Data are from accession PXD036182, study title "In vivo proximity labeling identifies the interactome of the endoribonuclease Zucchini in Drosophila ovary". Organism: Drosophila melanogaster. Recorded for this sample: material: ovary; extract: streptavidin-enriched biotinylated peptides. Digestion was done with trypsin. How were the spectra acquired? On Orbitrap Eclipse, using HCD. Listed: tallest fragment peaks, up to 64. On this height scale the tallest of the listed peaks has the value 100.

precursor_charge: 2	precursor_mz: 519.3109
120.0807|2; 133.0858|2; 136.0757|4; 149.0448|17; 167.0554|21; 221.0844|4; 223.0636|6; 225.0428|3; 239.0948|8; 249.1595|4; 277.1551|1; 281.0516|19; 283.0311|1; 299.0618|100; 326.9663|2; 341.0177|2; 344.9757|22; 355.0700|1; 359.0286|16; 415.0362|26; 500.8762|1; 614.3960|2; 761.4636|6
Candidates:
- YLFNLVIR, probability 90%
Share of listed intensity explained: 7%; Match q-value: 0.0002; From protein: GH15472p (Slc25A46a, Q9VXK8); Location: 234-241; Species: Drosophila melanogaster; Observed mass: 1036.607 Da
Assignments: 120.0807 imm(F), 136.0757 imm(Y), 249.1595 a2, 277.1551 b2, 614.3960 y5, 761.4636 y6